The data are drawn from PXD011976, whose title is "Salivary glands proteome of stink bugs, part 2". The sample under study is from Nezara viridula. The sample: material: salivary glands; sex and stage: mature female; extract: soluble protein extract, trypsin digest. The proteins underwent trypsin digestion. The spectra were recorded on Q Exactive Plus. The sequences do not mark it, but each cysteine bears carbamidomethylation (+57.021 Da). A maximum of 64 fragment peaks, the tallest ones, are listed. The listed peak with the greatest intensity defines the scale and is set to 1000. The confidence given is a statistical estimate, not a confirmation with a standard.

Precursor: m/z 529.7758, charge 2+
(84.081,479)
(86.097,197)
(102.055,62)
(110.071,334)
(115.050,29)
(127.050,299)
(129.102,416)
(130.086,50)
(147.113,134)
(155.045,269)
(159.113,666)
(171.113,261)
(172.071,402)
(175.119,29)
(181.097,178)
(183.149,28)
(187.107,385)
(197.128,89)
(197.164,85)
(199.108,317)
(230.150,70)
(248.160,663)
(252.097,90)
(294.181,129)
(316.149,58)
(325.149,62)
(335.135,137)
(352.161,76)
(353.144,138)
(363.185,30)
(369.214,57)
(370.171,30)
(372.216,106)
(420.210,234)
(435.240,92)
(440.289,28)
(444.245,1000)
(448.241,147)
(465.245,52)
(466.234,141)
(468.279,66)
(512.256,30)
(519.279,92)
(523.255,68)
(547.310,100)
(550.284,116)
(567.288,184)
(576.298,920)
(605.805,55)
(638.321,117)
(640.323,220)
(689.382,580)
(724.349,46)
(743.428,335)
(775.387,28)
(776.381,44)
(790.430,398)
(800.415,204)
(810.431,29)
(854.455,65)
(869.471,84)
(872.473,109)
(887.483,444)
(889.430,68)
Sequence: GNPTLGVGDTK [near certain, 99%]
Modified residues: none | Molecular formula: C44H75N13O17 | Calculated monoisotopic mass: 1057.5404 Da | Share of listed intensity explained: 64% | Bond coverage: 9 of 10 | Species: Nezara viridula | Residues the ladder does not order: G1-N2
Ions assigned: 444.245 y(9)^2+, 576.298 y(6), 248.160 y(2), 689.382 y(7), 84.081 immonium K-NH3, 887.483 y(9), 129.102 y(1)-H2O, 172.071 b(2), 790.430 y(8), 199.108 internal PT, 155.045 b(2)-NH3, 171.113 internal LG, 420.210 y(4), 86.097 immonium L/I, 181.097 internal PT-H2O, 466.234 b(5)-NH3, 353.144 b(4)-NH3, 147.113 y(1), 519.279 y(5), 435.240 y(9)-H2O^2+, 252.097 b(3)-NH3, 869.471 y(9)-H2O, 352.161 b(4)-H2O, 230.150 y(2)-H2O, 523.255 b(6)-NH3, 468.279 internal PTLGV, 369.214 internal PTLG, 465.245 b(5)-H2O, 130.086 y(1)-NH3, 370.171 b(4), 363.185 y(3)